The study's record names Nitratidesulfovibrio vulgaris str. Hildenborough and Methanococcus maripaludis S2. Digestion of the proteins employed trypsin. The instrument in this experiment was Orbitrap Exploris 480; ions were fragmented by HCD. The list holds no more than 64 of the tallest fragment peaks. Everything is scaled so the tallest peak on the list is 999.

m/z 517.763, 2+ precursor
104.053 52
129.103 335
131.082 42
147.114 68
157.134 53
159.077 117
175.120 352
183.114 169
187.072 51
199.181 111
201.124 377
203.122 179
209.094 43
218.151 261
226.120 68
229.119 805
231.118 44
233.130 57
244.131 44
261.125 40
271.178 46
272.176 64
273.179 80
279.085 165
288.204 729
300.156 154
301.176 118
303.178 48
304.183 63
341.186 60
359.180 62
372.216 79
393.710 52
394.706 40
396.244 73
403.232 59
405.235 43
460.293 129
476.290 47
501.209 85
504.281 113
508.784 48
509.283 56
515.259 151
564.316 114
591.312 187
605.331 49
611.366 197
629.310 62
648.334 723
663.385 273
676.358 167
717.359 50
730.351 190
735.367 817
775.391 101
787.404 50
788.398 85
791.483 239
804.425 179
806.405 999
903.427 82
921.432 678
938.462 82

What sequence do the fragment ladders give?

Precursor at m/z 517.763 and 2+, hence neutral mass 1033.511 Da.

y-ion ladder, read starting at the C-terminus, from H2O plus a proton (19.018):
y1 175.120: +156.102 = R
y2 288.204: +113.084 = L/I
y4 504.281: +216.077 = perhaps C + L/I, or D + T, or E + S (order unknown)
y5 591.312: +87.031 = S
y6 648.334: +57.022 = G
y7 735.367: +87.033 = S
y8 806.405: +71.038 = A
y9 921.432: +115.027 = D
Final y -> MH+: 113.09 = L/I

b series, N-terminal end first, starting from the mass of a proton (1.007):
b2 229.119: +228.112 = perhaps D + L/I, or E + V, or M + P (order unknown)
b3 300.156: +71.037 = A

Reading, N- to C-terminus: LDASGS<gap 216.077>LR (unresolved stretches are given as masses). L = Leu or Ile.

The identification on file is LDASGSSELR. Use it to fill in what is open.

SE weighs 216.075, for the gap of 216.077.
Calculated mass 1033.504 Da; observed 1033.511 Da.

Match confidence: 99%
Identified fragments: 131.082 int AS-CO; 159.077 int AS; 175.120 y1; 187.072 int DA; 201.124 a2; 229.119 b2; 271.178 y2-NH3; 288.204 y2; 300.156 b3; 359.180 y7-H2O²⁺; 504.281 y4; 591.312 y5; 648.334 y6; 717.359 y7-H2O; 735.367 y7; 788.398 y8-H2O; 806.405 y8; 903.427 y9-H2O; 921.432 y9